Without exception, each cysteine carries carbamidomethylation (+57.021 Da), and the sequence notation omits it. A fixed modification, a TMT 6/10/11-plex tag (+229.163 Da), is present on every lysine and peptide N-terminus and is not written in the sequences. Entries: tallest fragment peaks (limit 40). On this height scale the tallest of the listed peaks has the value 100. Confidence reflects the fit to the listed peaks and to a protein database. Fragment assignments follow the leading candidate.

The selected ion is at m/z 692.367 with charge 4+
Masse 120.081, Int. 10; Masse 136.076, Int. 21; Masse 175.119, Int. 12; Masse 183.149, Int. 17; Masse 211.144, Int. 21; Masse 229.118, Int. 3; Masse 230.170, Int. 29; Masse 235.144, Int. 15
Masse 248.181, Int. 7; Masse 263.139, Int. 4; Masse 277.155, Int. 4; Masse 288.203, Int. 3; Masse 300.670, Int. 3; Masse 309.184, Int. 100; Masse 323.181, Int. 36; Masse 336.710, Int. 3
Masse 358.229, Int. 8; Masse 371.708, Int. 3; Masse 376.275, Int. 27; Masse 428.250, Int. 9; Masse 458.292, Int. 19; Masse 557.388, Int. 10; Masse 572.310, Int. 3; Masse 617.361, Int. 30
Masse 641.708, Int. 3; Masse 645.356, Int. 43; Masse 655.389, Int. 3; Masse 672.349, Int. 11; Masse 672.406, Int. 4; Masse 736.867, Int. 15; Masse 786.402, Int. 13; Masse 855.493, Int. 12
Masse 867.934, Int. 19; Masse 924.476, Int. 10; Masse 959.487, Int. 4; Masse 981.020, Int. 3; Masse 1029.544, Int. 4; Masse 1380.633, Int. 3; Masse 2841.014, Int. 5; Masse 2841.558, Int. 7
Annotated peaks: y1 +R = 175.119; y2 +L = 288.203; y4 +RL = 557.388; y5^2+ +D = 336.710; y9^2+ = 572.310; y11^2+ +AE = 672.349; y12^2+ +E = 736.867; y13^2+ +V = 786.402; y14^2+ +Y = 867.934; y15^2+ +I = 924.476; y16^2+ +L = 981.020; y17^2+ +P = 1029.544; b1 +Q = 358.229; y5-NH3 = 655.389; b4-CH4SO = 645.356; b6-CH4SO = 855.493; F immonium = 120.081; Y immonium = 136.076; whole tag = 230.170
Candidate: QM(ox)GFPLIYVEAEQVEDDRLLR, probability 0.99
Formula: C120[13C]4H197N30[15N]O38S | Monoisotopic mass: 2765.4261 Da | Intensity explained: 42% | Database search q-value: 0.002 | Source protein: Puromycin-sensitive aminopeptidase (NPEPPS, P55786) | Protein positions: 500-520 | Taxon: Homo sapiens | Residues whose order the peaks leave open: M2-F4, A11-E12, Q13-D16, R18-L19

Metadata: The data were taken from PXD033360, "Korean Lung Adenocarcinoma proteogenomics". Sample: Homo sapiens. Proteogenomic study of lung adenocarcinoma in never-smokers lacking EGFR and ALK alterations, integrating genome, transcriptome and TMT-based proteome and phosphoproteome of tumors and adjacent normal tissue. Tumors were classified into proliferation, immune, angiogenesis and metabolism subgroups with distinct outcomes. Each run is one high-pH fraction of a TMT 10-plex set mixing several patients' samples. Conditions of this sample: material: lung tissue; clinical group: never-smoker lung adenocarcinoma without EGFR or ALK alteration; extract: tryptic peptides, high-pH reversed-phase fraction, global proteome; fraction: 12. The peptides come from proteins digested with trypsin. The instrument was Q Exactive, and the fragmentation method was HCD.